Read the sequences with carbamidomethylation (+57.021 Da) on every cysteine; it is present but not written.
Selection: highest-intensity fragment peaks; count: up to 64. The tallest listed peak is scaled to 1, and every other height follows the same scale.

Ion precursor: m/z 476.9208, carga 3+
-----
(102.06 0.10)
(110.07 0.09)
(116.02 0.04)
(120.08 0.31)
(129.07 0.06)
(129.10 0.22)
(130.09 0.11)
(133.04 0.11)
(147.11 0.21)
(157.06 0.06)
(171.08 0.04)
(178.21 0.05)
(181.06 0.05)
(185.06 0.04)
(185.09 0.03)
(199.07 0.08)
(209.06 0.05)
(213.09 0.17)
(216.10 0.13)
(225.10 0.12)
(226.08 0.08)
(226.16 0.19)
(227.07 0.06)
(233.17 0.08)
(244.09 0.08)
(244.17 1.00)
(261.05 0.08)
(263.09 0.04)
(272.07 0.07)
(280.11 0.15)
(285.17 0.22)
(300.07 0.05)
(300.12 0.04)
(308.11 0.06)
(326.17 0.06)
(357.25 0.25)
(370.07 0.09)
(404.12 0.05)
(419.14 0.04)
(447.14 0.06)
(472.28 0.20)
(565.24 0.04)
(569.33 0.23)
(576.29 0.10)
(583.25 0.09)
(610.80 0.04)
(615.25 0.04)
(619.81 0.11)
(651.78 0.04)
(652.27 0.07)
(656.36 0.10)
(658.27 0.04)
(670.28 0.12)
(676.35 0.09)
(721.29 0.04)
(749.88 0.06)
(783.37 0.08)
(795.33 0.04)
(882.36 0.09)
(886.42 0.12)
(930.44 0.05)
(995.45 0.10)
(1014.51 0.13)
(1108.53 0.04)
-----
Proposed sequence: none found

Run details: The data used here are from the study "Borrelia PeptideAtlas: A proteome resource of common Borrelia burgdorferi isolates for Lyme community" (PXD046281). Source organism: Borreliella burgdorferi. Sample conditions: run type: fraction series; strain: B31-5A4; extract: total proteome, high pH reversed-phase fractionation; fraction: fraction 10.